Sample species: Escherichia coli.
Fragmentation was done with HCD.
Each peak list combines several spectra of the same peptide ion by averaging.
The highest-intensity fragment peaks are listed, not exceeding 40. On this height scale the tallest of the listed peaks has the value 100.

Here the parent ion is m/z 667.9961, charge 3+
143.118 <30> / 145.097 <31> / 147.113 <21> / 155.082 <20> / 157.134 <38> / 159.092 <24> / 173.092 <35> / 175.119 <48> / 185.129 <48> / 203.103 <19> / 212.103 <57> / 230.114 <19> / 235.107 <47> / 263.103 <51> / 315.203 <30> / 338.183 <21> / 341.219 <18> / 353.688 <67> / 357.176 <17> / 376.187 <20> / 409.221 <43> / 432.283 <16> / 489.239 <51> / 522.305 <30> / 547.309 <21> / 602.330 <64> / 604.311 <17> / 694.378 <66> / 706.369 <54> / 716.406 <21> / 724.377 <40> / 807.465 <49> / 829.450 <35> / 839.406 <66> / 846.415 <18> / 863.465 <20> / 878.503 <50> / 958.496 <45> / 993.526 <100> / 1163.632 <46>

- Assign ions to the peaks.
  175.12: y1
338.18: y2
409.22: y3
522.31: y4
724.38: y5
839.41: y6
185.13: b2
341.22: b4
157.13: a2
159.09: W immonium

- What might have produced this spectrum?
  LAVGLYDGM(+15.99)NLDW(+15.99)LAYR [99%]

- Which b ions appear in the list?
  b2 and b4.

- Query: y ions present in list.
  y1, y2, y3, y4, y5 and y6.

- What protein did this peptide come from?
  Tryptophanase (tnaA, P0A853), residues 318 to 334.